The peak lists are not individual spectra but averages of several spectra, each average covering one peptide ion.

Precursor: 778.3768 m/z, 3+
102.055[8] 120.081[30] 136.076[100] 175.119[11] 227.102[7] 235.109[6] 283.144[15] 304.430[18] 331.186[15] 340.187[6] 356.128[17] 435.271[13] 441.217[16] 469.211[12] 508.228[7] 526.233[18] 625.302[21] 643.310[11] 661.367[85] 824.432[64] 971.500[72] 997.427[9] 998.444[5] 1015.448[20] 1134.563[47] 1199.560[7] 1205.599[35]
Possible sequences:
* EPM[+15.9949]IGVN[+0.9840]QELAYFYPELFR (99%)
PTMs: oxidation on M3 and deamidation on N7 | Bond coverage: 10 of 18
Ion assignments: 175.12 [y1+], 435.27 [y3+], 661.37 [y5+], 331.19 [y5++], 824.43 [y6+], 971.50 [y7+], 1134.56 [y8+], 1205.60 [y9+], 227.10 [b2+], 643.31 [b6+], 1015.45 [b9+], 1199.56 [b11+], 356.13 [b3-H2O+], 469.21 [b4-H2O+], 526.23 [b5-H2O+], 625.30 [b6-H2O+], 997.43 [b9-H2O+], 102.06 [a1+], 235.11 [int(AY)], 340.19 [int(PEL)], 120.08 [imm(F)], 136.08 [imm(Y)], 998.44 [b9-H2O+ 13C]

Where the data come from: Organism: Escherichia coli. Precursors were fragmented using HCD.